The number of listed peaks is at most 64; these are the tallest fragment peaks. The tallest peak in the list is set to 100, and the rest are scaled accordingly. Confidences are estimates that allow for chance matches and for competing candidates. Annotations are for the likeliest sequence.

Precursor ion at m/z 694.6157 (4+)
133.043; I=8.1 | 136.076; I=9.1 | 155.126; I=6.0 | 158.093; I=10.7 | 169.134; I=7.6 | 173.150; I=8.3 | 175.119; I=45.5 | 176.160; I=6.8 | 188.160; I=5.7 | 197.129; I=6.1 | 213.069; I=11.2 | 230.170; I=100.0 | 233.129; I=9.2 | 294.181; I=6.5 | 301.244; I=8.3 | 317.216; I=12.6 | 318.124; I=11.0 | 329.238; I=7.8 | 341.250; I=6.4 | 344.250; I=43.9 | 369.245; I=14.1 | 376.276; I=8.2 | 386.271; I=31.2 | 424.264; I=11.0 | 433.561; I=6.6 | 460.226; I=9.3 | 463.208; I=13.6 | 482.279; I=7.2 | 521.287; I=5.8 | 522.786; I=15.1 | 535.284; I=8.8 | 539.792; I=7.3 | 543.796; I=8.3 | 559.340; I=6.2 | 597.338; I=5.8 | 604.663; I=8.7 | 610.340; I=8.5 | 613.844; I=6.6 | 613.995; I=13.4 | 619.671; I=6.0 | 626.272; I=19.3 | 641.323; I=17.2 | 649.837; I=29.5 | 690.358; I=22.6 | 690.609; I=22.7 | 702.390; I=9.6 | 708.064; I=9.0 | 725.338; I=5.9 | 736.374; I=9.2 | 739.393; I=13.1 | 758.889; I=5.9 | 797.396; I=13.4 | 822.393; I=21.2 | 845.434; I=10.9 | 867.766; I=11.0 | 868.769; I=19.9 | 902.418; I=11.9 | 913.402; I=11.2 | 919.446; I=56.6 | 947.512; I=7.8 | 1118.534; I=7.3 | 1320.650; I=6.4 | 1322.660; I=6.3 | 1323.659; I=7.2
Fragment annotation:
- 175.12: y1
- 463.21: y4
- 626.27: y5
- 725.34: y6
- 822.39: y7
- 919.45: y8
- 460.23: y8(2+)
- 739.39: y11(2+)
- 845.43: y13(2+)
- 797.40: y19(3+)
- 386.27: b1
- 543.80: b7(2+)
- 649.84: b9(2+)
- 433.56: b9(3+)
- 619.67: b12(3+)
- 158.09: y1-17
- 318.12: y2-17
- 902.42: y8-17
- 597.34: b3-17
- 535.28: b7-17(2+)
- 641.32: b9-17(2+)
- 690.36: precursor-17(4+)
- 169.13: PV-28 internal
- 197.13: PV internal
- 294.18: PPV internal
- 559.34: NSK(+229.16) internal
- 133.04: C(cam) immonium
- 136.08: Y immonium
- 230.17: tag ion
- 690.61: precursor-17(4+) 13C
Proposed sequence: (+229.16)-RPMGQMRPDNSK(+229.16)PPVYGAC(+57.02)R
Confidence: probable, 90%
PTMs: a TMT 6/10/11-plex tag on the N-terminus, a TMT 6/10/11-plex tag on K12 and carbamidomethylation on C19; Molecular formula: C112[13C]8H197N35[15N]2O32S3; Monoisotopic mass: 2774.4297 Da; Backbone bonds with an ion: 9 of 19; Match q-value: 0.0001; Protein's organism: Mus musculus; Neutral mass: 2774.434 Da

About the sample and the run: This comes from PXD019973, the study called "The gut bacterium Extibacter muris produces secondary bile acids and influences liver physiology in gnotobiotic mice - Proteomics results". Material from Mus musculus was analysed. Recorded for this sample: material: liver. Digested with trypsin. The data come from Q Exactive HF.